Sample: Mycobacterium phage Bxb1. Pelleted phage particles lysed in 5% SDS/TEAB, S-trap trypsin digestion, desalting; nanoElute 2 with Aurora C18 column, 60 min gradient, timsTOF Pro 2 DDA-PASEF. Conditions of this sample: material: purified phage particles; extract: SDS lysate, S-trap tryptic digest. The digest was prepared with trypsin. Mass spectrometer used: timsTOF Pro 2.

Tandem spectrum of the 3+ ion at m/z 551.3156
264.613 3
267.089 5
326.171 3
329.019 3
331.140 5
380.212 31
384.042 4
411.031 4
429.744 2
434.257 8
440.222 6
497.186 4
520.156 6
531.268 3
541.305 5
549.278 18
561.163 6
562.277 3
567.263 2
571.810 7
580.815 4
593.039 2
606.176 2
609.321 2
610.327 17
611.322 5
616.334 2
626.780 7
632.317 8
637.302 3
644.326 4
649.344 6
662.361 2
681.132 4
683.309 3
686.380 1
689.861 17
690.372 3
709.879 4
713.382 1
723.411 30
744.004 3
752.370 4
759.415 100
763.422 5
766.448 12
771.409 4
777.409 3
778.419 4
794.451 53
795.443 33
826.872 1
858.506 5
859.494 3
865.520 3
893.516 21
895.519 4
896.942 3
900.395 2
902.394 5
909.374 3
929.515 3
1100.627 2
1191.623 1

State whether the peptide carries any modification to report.
The answer is no.

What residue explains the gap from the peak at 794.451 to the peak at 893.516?
They sit 99.065 apart, and that matches valine (V) (residue mass 99.068).

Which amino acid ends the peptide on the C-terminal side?
The residue is lysine (K).

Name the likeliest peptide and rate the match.
RPDAIGLAVPLDMRK [0.99]

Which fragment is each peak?
int. PLD (326.17) | y6^2 (380.21) | y7^2 (429.74) | y3 (434.26) | b4 (440.22) | y4-H2O (531.27) | y10-H2O^2 (541.31) | y4 (549.28) | b6 (610.33) | y5 (662.36) | b7 (723.41) | y6 (759.42) | a8 (766.45) | b8 (794.45) | a9 (865.52) | b9 (893.52) | y8 (929.52)

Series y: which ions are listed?
y3, y4, y5, y6, y7 and y8.

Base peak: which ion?
Assignment for m/z 759.415: y6, i.e. the last 6 residues (PLDMRK), charge 1+.